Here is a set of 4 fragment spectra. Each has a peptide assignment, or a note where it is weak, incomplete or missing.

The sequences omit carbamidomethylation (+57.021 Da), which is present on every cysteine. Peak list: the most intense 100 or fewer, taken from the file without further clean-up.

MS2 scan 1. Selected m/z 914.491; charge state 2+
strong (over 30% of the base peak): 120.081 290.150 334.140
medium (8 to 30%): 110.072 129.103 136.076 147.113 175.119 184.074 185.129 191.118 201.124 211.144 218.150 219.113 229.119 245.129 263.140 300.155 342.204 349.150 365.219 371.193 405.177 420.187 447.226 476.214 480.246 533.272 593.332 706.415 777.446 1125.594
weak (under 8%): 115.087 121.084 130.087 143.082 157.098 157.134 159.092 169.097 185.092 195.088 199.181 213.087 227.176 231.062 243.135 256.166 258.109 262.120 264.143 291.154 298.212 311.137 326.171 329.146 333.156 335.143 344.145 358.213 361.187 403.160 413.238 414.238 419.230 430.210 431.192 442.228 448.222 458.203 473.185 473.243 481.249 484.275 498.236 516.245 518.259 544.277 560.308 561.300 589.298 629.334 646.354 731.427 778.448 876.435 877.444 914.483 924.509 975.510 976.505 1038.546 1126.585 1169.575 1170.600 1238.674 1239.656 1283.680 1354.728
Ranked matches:
#1 AAFADIISNFALLDFAK at M+1 - 0.99
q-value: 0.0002
Observed mass: 1826.967 Da (M+1 peak)
Annotation:
- 147.113: y1
- 218.150: y2
- 365.219: y3
- 480.246: y4
- 593.332: y5
- 706.415: y6
- 777.446: y7
- 1125.594: y10
- 1238.674: y11
- 143.082: b2
- 290.150: b3
- 361.187: b4
- 476.214: b5
- 589.298: b6
- 129.103: y1-H2O
- 130.087: y1-NH3
- 201.124: y2-NH3
- 458.203: b5-H2O
- 115.087: a2
- 448.222: a5
- 561.300: a6
- 298.212: ALL internal
- 300.155: ADI internal
- 333.156: NFA internal
- 334.140: FAD internal
- 342.204: DII internal
- 349.150: SNF internal
- 405.177: AFAD internal
- 413.238: ADII internal
- 420.187: SNFA internal
- 447.226: FADI internal
- 120.081: imm F
- 121.084: imm F iso1
- 291.154: b3 iso1
- 335.143: FAD internal iso1
- 414.238: ADII internal iso1
- 481.249: y4 iso1
- 778.448: y7 iso1

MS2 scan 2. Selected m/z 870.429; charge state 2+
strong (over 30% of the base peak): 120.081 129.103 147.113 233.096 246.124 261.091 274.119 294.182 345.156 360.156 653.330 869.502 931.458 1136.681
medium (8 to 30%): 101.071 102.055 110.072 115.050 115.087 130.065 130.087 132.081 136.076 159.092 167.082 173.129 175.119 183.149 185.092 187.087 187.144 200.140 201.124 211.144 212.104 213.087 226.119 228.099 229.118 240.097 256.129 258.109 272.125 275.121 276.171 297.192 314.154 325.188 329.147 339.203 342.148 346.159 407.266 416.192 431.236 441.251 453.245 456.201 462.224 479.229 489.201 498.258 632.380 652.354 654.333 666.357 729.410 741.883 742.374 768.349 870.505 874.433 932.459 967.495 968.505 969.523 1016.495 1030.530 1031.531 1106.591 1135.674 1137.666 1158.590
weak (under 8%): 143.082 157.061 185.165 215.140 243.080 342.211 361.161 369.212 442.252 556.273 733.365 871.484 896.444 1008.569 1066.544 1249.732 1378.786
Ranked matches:
#1 SWAAEQVAKDPDFFK at M+1 - 0.99
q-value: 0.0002
Observed mass: 1738.843 Da (M+1 peak)
Annotation:
- 147.113: y1
- 294.182: y2
- 441.251: y3
- 556.273: y4
- 653.330: y5
- 768.349: y6
- 896.444: y7
- 967.495: y8
- 1066.544: y9
- 733.365: y13²⁺
- 274.119: b2
- 345.156: b3
- 416.192: b4
- 129.103: y1-H2O
- 130.087: y1-NH3
- 276.171: y2-H2O
- 246.124: a2
- 272.125: AAE internal
- 329.147: AEQ internal
- 360.156: PDF internal
- 101.071: imm Q
- 102.055: imm E
- 120.081: imm F
- 159.092: imm W
- 275.121: b2 iso1
- 346.159: b3 iso1
- 361.161: PDF internal iso1
- 442.252: y3 iso1
- 654.333: y5 iso1
- 968.505: y8 iso1

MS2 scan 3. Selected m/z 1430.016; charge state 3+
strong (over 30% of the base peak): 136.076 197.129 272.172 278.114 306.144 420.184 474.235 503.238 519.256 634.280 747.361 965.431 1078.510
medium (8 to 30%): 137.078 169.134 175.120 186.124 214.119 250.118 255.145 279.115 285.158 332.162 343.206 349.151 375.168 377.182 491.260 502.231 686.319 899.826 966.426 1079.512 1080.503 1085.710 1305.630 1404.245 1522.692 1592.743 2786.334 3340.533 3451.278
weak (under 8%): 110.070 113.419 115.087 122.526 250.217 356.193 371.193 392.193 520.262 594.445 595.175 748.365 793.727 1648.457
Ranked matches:
#1 AAYNVTTSSDPVIQELAEKDEATIFATDNILSMLMCAPR at M+2 - 0.60
#2 AAYNVTTSSDPVIQ(deam)ELAEKDEATIFATDNILSMLMCAPR at M+1 - 0.30
Observed mass: 4287.026 Da (M+2 peak)
Annotation (top candidate):
- 175.120: y1
- 272.172: y2
- 343.206: y3
- 503.238: y4
- 634.280: y5
- 747.361: y6
- 965.431: y8
- 1078.510: y9
- 1305.630: y11
- 1592.743: y14
- 306.144: b3
- 420.184: b4
- 519.256: b5
- 255.145: y2-NH3
- 502.231: b5-NH3
- 115.087: a2
- 392.193: a4
- 491.260: a5
- 169.134: PV-CO internal
- 186.124: NV-CO internal
- 197.129: PV internal
- 214.119: NV internal
- 250.118: YN-CO internal
- 278.114: YN internal
- 332.162: LSM internal
- 349.151: AYN internal
- 371.193: IQE internal
- 377.182: YNV internal
- 136.076: imm Y
- 137.078: imm Y iso1
- 279.115: YN internal iso1
- 520.262: b5 iso1
- 748.365: y6 iso1
- 966.426: y8 iso1
- 1079.512: y9 iso1

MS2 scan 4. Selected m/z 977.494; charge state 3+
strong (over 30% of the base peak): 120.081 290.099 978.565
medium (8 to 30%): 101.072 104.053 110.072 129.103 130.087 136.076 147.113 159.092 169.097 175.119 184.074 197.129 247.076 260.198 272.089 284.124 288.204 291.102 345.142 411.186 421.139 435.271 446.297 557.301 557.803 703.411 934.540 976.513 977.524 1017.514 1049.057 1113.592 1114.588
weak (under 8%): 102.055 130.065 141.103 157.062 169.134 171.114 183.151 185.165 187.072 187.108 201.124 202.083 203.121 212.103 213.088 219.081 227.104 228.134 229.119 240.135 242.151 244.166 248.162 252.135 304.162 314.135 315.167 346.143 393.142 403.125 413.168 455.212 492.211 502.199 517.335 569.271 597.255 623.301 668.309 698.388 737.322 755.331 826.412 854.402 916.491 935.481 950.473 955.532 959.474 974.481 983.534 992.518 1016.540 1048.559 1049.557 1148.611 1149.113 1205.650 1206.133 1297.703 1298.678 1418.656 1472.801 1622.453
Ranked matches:
#1 SSDMVNSIINRPALGN(deam)FPPTDWASVLK - 0.65
#2 SSDMVNSIIN(deam)RPALGNFPPTDWASVLK - 0.25
Observed mass: 2929.460 Da
Annotation (top candidate):
- 147.113: y1
- 260.198: y2
- 446.297: y4
- 517.335: y5
- 703.411: y6
- 1016.540: y9
- 1113.592: y10
- 557.301: y10²⁺
- 992.518: y18²⁺
- 1049.057: y19²⁺
- 1206.133: y22²⁺
- 290.099: b3
- 421.139: b4
- 129.103: y1-H2O
- 130.087: y1-NH3
- 157.062: b2-H2O
- 272.089: b3-H2O
- 403.125: b4-H2O
- 502.199: b5-H2O
- 393.142: a4
- 141.103: PA-CO internal
- 169.097: PA internal
- 171.114: LG internal
- 187.108: SV internal
- 201.124: SI internal
- 202.083: NS internal
- 219.081: DM-CO internal
- 228.134: IN internal
- 242.151: ALG internal
- 247.076: DM internal
- 314.135: PTD internal
- 315.167: NSI internal
- 346.143: DMV internal
- 411.186: PPTD internal
- 104.053: imm M
- 120.081: imm F
- 159.092: imm W
- 291.102: b3 iso1
- 557.803: y10²⁺ iso1
- 1049.557: y19²⁺ iso1
- 1114.588: y10 iso1

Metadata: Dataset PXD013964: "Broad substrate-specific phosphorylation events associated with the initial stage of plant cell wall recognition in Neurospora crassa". The biological material was derived from Neurospora crassa. Experimental condition: strain: FGSC 2489; genotype: wild type; medium: Vogel's salts, pre-grown on 2% sucrose; treatment: D-galacturonic acid + L-rhamnose; dose: 1 mM each; time: 2 minute. For digestion, trypsin was used. Which instrument? Q Exactive.